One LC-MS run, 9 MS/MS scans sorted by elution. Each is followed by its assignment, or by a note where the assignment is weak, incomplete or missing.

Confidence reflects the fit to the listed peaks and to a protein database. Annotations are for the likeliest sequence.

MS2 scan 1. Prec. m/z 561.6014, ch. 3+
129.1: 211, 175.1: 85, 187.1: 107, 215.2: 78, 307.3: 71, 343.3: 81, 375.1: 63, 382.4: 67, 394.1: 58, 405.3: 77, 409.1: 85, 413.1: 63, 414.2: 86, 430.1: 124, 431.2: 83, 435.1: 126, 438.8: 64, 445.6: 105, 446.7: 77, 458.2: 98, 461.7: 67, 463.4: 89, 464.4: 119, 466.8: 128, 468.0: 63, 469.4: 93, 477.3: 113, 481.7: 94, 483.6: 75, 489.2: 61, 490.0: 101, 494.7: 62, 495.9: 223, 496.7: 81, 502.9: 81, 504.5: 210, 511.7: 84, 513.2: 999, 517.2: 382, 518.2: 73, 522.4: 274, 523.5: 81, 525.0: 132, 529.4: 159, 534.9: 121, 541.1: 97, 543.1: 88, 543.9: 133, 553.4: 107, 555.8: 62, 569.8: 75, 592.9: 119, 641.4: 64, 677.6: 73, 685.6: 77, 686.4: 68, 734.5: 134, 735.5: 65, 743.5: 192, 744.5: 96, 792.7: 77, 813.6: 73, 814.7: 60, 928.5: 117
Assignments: 513.2 (y9 2+), 517.2 (y5), 743.5 (y14-H3PO4 2+), 430.1 (y4), 534.9 (b10-H3PO4 2+), 592.9 (y11-H3PO4 2+), 928.5 (y9-H3PO4), 187.1 (a2), 175.1 (y1), 343.3 (y3), 215.2 (b2), 792.7 (y14 2+), 518.2 (y5 13C), 555.8 (p-H2O 3+)
Assignment: VDGEKKDS[+79.9663]NLSSPAR
Estimated confidence: confident

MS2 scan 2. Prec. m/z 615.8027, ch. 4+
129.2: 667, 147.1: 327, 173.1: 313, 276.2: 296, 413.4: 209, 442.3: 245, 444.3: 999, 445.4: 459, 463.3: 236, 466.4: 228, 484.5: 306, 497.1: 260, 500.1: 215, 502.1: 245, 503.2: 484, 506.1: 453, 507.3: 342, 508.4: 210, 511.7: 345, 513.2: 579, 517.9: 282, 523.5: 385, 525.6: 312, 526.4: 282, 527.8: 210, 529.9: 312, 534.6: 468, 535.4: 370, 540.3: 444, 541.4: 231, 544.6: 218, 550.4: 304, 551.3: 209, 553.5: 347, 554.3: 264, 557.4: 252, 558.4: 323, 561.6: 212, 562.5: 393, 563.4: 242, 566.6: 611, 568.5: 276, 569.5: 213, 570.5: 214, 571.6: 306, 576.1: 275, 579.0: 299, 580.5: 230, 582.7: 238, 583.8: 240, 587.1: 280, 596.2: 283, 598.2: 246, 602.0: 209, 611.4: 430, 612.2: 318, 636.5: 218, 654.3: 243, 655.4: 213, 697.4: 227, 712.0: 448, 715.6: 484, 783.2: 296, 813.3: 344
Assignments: 444.3 (y4), 129.2 (y1-H2O), 715.6 (b6 or y7-H3PO4), 611.4 (y5 or y11 2+), 813.3 (y7), 147.1 (y1), 173.1 (a2), 484.5 (b8 2+), 276.2 (y2), 783.2 (y21 3+), 697.4 (b6-H2O), 527.8 (b9 2+)
Assignment: LSQKEEDHSGKPPTITTS[+79.9663]PAEK
Estimated confidence: leaning
Runners-up: LSQKEEDHSGKPPTITT[+79.9663]SPAEK - doubtful; LSQKEEDHSGKPPTIT[+79.9663]TSPAEK - doubtful
The peaks do not settle the modification site.

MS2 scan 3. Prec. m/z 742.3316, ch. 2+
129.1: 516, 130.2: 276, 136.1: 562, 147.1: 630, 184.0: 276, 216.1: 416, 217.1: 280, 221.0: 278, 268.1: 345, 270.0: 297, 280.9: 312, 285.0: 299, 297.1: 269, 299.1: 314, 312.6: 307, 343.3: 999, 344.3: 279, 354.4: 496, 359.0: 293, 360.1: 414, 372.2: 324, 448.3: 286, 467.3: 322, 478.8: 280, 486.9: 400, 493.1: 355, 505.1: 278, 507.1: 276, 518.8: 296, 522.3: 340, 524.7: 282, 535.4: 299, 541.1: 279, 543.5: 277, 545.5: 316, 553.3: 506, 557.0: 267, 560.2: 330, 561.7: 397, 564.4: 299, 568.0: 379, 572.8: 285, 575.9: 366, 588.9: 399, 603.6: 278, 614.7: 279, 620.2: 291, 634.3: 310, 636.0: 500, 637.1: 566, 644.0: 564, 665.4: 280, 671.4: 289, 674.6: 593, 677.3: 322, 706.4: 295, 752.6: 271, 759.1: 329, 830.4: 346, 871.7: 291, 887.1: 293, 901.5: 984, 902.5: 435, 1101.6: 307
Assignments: 343.3 (y3), 901.5 (y9), 147.1 (y1), 129.1 (y1-H2O), 902.5 (y9 13C), 216.1 (b2), 830.4 (y8), 372.2 (b4-H3PO4), 1101.6 (y11), 285.0 (b3-H3PO4), 671.4 (b7-H3PO4)
Assignment: SQS[+79.9663]SIADNNGSPVK
Estimated confidence: leaning
Runners-up: S[+79.9663]QSSIADNNGSPVK - doubtful; SQSS[+79.9663]IADNNGSPVK - doubtful
The peaks do not settle the modification site.

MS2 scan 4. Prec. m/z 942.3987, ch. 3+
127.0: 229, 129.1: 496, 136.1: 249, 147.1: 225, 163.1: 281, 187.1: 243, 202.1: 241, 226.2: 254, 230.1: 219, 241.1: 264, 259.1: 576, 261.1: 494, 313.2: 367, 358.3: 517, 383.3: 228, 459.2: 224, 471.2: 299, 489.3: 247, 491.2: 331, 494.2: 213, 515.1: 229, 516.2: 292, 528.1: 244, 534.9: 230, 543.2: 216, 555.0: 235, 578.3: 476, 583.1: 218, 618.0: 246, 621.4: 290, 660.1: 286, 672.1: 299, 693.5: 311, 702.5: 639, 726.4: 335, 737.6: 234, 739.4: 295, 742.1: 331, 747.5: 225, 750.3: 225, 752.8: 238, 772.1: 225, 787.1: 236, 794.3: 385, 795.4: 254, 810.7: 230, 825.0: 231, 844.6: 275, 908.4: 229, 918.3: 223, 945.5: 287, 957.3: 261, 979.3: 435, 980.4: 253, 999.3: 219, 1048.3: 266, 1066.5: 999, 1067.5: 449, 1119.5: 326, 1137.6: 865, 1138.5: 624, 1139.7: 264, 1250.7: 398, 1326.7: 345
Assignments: 1066.5 (y10), 1137.6 (y11), 702.5 (b14 2+), 1138.5 (y11 13C), 259.1 (b3), 358.3 (b4), 129.1 (y1-H2O), 261.1 (y2), 578.3 (y5), 1067.5 (y10 13C), 979.3 (y9), 1250.7 (y12), 794.3 (y7), 491.2 (y4), 693.5 (b14-H2O 2+), 945.5 (b10), 241.1 (b3-H2O), 795.4 (y7 13C), 980.4 (y9 13C), 202.1 (b2), 908.4 (y8), 147.1 (y1)
Assignment: SNGVQDDGGDNDNDATIASANSESTENK
Estimated confidence: confident

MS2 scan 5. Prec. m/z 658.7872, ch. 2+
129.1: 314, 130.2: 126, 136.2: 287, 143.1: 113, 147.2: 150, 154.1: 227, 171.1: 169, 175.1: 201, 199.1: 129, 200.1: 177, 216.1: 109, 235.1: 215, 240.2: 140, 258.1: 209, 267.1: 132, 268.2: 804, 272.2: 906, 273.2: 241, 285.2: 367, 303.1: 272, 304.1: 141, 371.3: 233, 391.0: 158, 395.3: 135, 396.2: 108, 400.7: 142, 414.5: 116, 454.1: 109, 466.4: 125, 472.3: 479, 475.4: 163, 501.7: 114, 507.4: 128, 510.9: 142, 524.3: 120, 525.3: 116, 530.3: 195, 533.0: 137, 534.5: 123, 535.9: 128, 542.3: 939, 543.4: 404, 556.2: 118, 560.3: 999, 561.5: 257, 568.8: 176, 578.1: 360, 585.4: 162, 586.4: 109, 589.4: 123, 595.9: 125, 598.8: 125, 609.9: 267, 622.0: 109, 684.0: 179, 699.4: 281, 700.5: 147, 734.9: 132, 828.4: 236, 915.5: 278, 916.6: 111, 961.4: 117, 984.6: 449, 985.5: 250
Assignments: 272.2 (y2), 472.3 (y4), 984.6 (y9-H3PO4), 699.4 (y6), 915.5 (y8), 609.9 (p-H3PO4 2+), 985.5 (y9-H3PO4 13C), 828.4 (y7), 371.3 (y3), 235.1 (b2), 175.1 (y1), 585.4 (y5), 391.0 (b4-H3PO4), 700.5 (y6 13C), 916.6 (y8 13C)
Assignment: SM[+15.9949]S[+79.9663]SENITVPR
Estimated confidence: fairly confident
Runners-up: S[+79.9663]M[+15.9949]SSENITVPR - doubtful
The peaks do not settle the modification site.

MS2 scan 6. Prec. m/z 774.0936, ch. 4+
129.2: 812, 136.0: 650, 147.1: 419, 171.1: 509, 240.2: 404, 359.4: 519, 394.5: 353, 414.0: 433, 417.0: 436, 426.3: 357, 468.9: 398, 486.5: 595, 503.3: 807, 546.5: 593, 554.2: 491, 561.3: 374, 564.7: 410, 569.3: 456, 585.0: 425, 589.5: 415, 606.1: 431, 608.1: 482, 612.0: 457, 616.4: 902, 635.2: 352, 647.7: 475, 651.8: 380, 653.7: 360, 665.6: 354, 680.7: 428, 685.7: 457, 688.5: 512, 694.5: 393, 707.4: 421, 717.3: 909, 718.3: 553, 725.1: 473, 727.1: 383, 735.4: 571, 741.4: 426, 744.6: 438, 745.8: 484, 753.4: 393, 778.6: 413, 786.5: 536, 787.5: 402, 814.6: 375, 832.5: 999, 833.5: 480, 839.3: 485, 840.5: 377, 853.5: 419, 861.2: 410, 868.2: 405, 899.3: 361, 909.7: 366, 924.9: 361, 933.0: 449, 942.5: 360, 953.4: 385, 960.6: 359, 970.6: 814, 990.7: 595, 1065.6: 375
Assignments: 832.5 (y7), 616.4 (y5), 503.3 (y4), 136.0 (immonium Y), 786.5 (b14-H3PO4 2+), 833.5 (y7 13C), 147.1 (y1)
Assignment: STSS[+79.9663]NHFTNVYVHDGDFDGTDTINNKK
Estimated confidence: doubtful
Runners-up: S[+79.9663]TSSNHFTNVYVHDGDFDGTDTINNKK - doubtful; STSSNHFT[+79.9663]NVYVHDGDFDGTDTINNKK - doubtful; STSSNHFTNVY[+79.9663]VHDGDFDGTDTINNKK - doubtful
The peaks do not settle the modification site.

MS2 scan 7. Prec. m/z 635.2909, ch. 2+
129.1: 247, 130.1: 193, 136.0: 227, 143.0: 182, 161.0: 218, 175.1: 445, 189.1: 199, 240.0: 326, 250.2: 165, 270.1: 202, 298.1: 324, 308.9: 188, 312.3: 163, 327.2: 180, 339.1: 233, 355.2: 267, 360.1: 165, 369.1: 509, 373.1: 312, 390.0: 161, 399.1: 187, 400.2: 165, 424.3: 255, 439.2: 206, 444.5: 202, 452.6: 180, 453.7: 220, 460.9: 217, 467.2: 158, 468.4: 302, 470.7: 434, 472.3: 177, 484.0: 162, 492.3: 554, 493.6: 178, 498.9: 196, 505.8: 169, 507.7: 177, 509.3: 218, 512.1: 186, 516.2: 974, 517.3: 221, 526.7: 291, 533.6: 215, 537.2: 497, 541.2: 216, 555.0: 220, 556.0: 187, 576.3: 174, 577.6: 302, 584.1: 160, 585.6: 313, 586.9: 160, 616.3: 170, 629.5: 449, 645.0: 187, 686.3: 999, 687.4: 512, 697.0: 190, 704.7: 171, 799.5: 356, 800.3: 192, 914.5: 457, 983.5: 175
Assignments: 686.3 (y6), 516.2 (y4), 492.3 (y9-H3PO4 2+), 687.4 (y6 13C), 369.1 (y3), 914.5 (y8), 629.5 (y5), 175.1 (y1), 799.5 (y7), 373.1 (b4-H3PO4), 517.3 (y4 13C), 161.0 (a2), 541.2 (y9 2+), 189.1 (b2), 800.3 (y7 13C), 983.5 (y9-H3PO4), 312.3 (y2), 584.1 (b5)
Assignment: TSS[+79.9663]DLGIFGHR
Estimated confidence: confident

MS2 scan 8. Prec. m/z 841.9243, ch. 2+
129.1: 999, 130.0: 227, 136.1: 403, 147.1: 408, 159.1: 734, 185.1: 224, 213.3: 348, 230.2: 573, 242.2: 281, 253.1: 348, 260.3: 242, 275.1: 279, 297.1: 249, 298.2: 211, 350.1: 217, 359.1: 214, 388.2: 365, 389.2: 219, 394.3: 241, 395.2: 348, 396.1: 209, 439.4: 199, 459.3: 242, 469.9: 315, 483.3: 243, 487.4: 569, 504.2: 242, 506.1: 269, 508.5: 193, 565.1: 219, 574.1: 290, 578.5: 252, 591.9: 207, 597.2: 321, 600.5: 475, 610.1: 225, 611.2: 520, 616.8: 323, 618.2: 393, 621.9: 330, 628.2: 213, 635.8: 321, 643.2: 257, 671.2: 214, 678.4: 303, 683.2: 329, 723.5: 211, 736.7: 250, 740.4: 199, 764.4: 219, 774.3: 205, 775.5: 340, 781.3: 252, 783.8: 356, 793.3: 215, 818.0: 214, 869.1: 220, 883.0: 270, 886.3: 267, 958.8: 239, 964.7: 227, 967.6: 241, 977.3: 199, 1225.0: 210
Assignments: 129.1 (y1-H2O), 230.2 (b2), 487.4 (y4), 600.5 (y5), 147.1 (y1), 388.2 (y3), 621.9 (y11-H3PO4 2+), 678.4 (y12-H3PO4 2+), 275.1 (y2), 886.3 (b8-H3PO4), 578.5 (y10-H3PO4 2+), 628.2 (b6-H3PO4)
Assignment: DNLSDT[+79.9663]EEVIVIKK
Estimated confidence: tentative
Runners-up: DNLS[+79.9663]DTEEVIVIKK - tentative
The peaks do not settle the modification site.

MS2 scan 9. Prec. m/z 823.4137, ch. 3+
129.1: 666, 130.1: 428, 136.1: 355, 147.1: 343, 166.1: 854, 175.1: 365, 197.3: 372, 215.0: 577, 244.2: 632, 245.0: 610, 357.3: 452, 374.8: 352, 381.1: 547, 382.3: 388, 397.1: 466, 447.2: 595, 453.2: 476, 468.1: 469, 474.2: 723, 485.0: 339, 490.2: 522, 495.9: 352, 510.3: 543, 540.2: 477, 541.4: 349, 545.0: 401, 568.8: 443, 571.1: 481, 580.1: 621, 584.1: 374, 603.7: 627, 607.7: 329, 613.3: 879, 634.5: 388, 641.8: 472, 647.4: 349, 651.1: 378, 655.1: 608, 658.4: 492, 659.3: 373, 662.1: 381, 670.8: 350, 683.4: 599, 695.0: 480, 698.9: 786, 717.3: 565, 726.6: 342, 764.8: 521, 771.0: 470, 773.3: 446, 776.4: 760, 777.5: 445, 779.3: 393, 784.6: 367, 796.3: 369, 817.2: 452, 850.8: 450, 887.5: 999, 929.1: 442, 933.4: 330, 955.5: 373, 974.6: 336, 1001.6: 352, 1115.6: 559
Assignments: 887.5 (y8), 613.3 (b5), 776.4 (b6), 474.2 (y4), 1115.6 (y10), 658.4 (y6), 773.3 (y7), 777.5 (b6 13C), 175.1 (y1), 136.1 (immonium Y), 974.6 (b8)
Assignment: IVREDYPTT[+79.9663]PTDINDALVISR
Estimated confidence: fairly confident
Runners-up: IVREDYPTTPT[+79.9663]DINDALVISR - doubtful
The peaks do not settle the modification site.

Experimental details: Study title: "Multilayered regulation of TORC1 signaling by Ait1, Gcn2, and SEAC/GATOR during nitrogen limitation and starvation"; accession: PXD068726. Species sampled: Saccharomyces cerevisiae. The study examines how the TORC1 regulators Ait1, Gcn2 and SEAC/GATOR tune TORC1 signalling in budding yeast as cells shift from glutamine to proline medium and then to complete nitrogen starvation. Phosphoproteomics, with total protein measured from the enrichment flow-through, is compared across mutant strains and nitrogen conditions. Digestion: trypsin. The peptides were measured on Orbitrap Fusion Lumos. Fragments were measured at unit resolution, so match them within 0.5 m/z.